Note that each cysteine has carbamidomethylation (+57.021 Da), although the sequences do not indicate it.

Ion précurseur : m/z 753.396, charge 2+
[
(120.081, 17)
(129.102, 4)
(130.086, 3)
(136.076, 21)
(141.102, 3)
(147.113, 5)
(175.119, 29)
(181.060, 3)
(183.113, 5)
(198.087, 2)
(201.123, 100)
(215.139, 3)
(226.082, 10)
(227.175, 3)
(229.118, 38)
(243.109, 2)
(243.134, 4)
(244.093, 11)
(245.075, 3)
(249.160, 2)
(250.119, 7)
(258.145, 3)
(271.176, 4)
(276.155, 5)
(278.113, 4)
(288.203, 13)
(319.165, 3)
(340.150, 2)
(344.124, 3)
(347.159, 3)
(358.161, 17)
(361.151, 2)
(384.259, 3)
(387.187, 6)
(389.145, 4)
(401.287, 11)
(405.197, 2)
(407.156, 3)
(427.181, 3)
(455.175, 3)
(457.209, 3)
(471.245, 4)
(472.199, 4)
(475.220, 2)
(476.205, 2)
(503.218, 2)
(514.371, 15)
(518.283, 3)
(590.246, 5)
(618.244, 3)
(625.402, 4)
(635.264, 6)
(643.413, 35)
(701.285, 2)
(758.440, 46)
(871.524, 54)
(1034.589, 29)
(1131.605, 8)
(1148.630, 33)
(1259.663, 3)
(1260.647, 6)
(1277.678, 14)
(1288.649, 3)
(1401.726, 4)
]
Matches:
1) DLENYLDELLLR: 99%
Modifications: none; Elemental formula: C67H108N16O23; Calculated monoisotopic mass: 1504.7773 Da; Bonds covered: 10 of 11; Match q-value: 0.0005; Observed mass: 1504.777 Da
Fragment matches: 201.123 -> a2+, 871.524 -> y7+, 758.440 -> y6+, 229.118 -> b2+, 643.413 -> y5+, 1148.630 -> y9+, 1034.589 -> y8+, 175.119 -> y1+, 136.076 -> Imm-Y, 358.161 -> b3+, 514.371 -> y4+, 1277.678 -> y10+, 288.203 -> y2+, 244.093 -> internal-EN, 401.287 -> y3+, 226.082 -> internal-EN-H2O, 1131.605 -> y9-NH3+, 250.119 -> internal-NY-CO, 635.264 -> b5+, 1260.647 -> y10-NH3+, 243.134 -> internal-LE, 471.245 -> internal-LDEL, 625.402 -> y5-H2O+, 389.145 -> internal-ENY-H2O, 278.113 -> internal-NY, 271.176 -> y2-NH3+, 472.199 -> b4+, 227.175 -> internal-LL, 455.175 -> b4-NH3+, 215.139 -> internal-LE-CO, 245.075 -> internal-DE, 1259.663 -> y10-H2O+, 384.259 -> y3-NH3+, 618.244 -> b5-NH3+, 407.156 -> internal-ENY, 340.150 -> b3-H2O+

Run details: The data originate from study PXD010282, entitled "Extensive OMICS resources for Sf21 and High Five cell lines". Species in the dataset: Spodoptera frugiperda and Trichoplusia ni. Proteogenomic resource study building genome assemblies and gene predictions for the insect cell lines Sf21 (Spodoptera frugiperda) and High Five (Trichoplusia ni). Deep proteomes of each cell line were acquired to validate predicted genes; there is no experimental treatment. Conditions of this sample: strain: Sf21; material: cells; extract: tryptic peptides, high pH reversed-phase prefractionated; method: MaxQuant Andromeda peak list, HCD FTMS. Protein digestion was performed with trypsin. These are deconvoluted peaks, so an ion of higher charge, the precursor included, can appear at its 1+ m/z.